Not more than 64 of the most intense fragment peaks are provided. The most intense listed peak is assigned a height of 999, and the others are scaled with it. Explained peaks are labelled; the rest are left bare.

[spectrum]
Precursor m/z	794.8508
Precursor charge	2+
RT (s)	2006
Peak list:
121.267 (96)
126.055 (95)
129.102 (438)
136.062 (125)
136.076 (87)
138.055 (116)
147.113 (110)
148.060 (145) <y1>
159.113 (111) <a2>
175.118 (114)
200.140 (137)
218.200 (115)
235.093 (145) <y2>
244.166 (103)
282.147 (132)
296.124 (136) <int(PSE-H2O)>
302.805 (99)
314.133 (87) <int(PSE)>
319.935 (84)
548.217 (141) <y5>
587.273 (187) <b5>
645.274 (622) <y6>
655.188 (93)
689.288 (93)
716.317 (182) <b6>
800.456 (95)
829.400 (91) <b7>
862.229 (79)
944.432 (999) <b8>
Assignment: VSREDELDPPSESE [0.99]
Monoisotopic mass: 1587.6900 Da | Intensity explained: 56% | Backbone bonds with an ion: 7 of 13 | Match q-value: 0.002 | Observed mass: 1587.687 Da | Order not shown by the fragments: V1-D5, P10-E12

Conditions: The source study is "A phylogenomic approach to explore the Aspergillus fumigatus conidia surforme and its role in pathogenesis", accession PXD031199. Digestion was done with trypsin. Source instrument: Q Exactive HF.